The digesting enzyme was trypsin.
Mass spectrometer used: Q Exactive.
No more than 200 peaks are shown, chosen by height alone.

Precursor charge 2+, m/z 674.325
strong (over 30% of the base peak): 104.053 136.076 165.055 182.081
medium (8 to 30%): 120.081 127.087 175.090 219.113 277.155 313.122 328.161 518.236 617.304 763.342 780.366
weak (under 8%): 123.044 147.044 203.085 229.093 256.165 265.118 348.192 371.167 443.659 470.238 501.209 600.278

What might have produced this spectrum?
{"FAANNVYLAAMY": 0.99}

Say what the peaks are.
  182.081 y1
  313.122 y2
  219.113 b2
  518.236 b5
  617.304 b6
  780.366 b7
  501.209 b5-NH3
  600.278 b6-NH3
  763.342 b7-NH3
  175.090 int(AM-CO)
  203.085 int(AM)
  229.093 int(NN)
  256.165 int(LAA)
  277.155 int(YL)
  328.161 int(NNV)
  348.192 int(YLA)
  371.167 int(AANN)
  104.053 imm M
  120.081 imm F
  136.076 imm Y

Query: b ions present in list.
b2, b5, b6 and b7.

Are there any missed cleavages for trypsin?
It has none.

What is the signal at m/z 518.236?
At m/z 518.236: b5, corresponding to the first 5 residues (FAANN), charge 1+.